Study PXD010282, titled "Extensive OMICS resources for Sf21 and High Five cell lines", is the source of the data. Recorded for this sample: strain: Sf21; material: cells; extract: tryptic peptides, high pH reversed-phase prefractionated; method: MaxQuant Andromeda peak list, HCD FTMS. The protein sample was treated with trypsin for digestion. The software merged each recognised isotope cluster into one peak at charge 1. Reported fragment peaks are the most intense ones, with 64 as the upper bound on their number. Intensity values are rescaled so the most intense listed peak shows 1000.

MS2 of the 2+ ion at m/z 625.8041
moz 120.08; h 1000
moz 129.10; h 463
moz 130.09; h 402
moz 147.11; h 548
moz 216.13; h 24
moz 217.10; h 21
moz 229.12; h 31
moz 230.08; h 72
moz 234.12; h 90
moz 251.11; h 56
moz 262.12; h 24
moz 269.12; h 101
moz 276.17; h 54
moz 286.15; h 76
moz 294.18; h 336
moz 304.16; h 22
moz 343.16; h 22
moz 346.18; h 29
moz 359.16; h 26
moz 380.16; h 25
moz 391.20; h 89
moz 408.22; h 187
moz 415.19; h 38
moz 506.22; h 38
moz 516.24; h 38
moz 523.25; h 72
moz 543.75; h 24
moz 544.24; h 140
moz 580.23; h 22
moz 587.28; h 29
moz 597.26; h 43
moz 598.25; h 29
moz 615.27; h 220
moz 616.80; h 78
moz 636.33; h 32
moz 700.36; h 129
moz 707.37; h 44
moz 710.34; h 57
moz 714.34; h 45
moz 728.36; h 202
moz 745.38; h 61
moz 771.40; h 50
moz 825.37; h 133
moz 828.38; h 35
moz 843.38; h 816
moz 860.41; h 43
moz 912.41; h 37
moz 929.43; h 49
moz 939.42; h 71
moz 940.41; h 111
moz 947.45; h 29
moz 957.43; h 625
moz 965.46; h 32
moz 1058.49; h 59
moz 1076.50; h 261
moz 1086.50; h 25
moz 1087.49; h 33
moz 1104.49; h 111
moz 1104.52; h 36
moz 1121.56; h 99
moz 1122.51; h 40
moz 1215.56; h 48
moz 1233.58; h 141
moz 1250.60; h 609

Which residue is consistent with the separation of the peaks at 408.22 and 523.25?
The gap equals 115.03 and corresponds to aspartate (D), which has a residue mass of 115.03.

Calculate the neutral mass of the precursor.
Evaluating 2 × (m/z − 1.00728) gives 1249.594 Da.

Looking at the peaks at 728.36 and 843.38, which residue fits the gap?
The separation is 115.02, consistent with aspartate (D) at residue mass 115.03.

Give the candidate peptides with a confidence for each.
EREEALDNFK
Chance of being right: 99%
Next best: none found

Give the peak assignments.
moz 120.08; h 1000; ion imm F
moz 129.10; h 463; ion y1-H2O
moz 130.09; h 402; ion y1-NH3
moz 147.11; h 548; ion y1
moz 216.13; h 24; ion ?
moz 217.10; h 21; ion ?
moz 229.12; h 31; ion LD internal
moz 230.08; h 72; ion DN internal
moz 234.12; h 90; ion NF-CO internal
moz 251.11; h 56; ion ?
moz 262.12; h 24; ion NF internal
moz 269.12; h 101; ion b2-NH3
moz 276.17; h 54; ion y2-H2O
moz 286.15; h 76; ion b2
moz 294.18; h 336; ion y2
moz 304.16; h 22; ion ?
moz 343.16; h 22; ion LDN internal
moz 346.18; h 29; ion ?
moz 359.16; h 26; ion ?
moz 380.16; h 25; ion ?
moz 391.20; h 89; ion y3-NH3
moz 408.22; h 187; ion y3
moz 415.19; h 38; ion b3
moz 506.22; h 38; ion y4-NH3
moz 516.24; h 38; ion a4
moz 523.25; h 72; ion y4
moz 543.75; h 24; ion ?
moz 544.24; h 140; ion b4
moz 580.23; h 22; ion ?
moz 587.28; h 29; ion a5
moz 597.26; h 43; ion b5-H2O
moz 598.25; h 29; ion b5-NH3
moz 615.27; h 220; ion b5
moz 616.80; h 78; ion parent-H2O++
moz 636.33; h 32; ion y5
moz 700.36; h 129; ion a6
moz 707.37; h 44; ion y6
moz 710.34; h 57; ion b6-H2O
moz 714.34; h 45; ion ?
moz 728.36; h 202; ion b6
moz 745.38; h 61; ion ?
moz 771.40; h 50; ion ?
moz 825.37; h 133; ion b7-H2O
moz 828.38; h 35; ion ?
moz 843.38; h 816; ion b7
moz 860.41; h 43; ion ?
moz 912.41; h 37; ion ?
moz 929.43; h 49; ion a8
moz 939.42; h 71; ion b8-H2O
moz 940.41; h 111; ion b8-NH3
moz 947.45; h 29; ion y8-H2O
moz 957.43; h 625; ion b8
moz 965.46; h 32; ion y8
moz 1058.49; h 59; ion ?
moz 1076.50; h 261; ion a9
moz 1086.50; h 25; ion ?
moz 1087.49; h 33; ion ?
moz 1104.49; h 111; ion b9
moz 1104.52; h 36; ion ?
moz 1121.56; h 99; ion y9
moz 1122.51; h 40; ion ?
moz 1215.56; h 48; ion ?
moz 1233.58; h 141; ion ?
moz 1250.60; h 609; ion parent

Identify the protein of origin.
RNA helicase (LOC118265968, A0A9R0DPA6, Spodoptera frugiperda), residues 469 to 478; the same sequence is also encoded elsewhere (other genes: 2).

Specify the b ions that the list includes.
b2, b3, b4, b5, b6, b7, b8 and b9.